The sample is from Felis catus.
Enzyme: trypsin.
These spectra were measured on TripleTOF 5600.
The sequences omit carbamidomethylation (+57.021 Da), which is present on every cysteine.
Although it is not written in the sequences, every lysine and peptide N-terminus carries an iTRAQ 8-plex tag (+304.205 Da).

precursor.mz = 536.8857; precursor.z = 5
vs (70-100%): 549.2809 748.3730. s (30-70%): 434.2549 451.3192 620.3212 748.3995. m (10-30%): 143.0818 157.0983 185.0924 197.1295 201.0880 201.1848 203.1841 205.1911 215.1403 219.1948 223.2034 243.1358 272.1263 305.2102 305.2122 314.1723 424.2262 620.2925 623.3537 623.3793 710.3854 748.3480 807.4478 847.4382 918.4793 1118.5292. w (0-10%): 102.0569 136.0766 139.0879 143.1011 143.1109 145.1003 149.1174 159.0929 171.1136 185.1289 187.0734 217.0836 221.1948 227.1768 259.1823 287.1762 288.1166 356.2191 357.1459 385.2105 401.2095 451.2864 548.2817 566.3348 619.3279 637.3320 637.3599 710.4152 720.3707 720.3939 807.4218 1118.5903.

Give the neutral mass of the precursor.
2679.392 Da, where the mass equals 5 times (m/z − 1.00728).

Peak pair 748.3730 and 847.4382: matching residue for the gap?
The separation is 99.0652, consistent with valine (V) at residue mass 99.0684.

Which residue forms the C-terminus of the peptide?
K, that is, lysine.

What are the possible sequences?
EDAQVAAEILEIADTPSGDK
Confidence in the match: 0.99

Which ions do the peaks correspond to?
288.1166 → ADT internal
305.2122 → tag ion
314.1723 → AEI internal
356.2191 → EIL internal
434.2549 → b1
451.3192 → y1
549.2809 → b2
566.3348 → y2
620.3212 → b3
710.3854 → y4
748.3730 → b4
807.4478 → y5
847.4382 → b5
918.4793 → b6

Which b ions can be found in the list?
b1, b2, b3, b4, b5 and b6.

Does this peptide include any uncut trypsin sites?
No site was missed.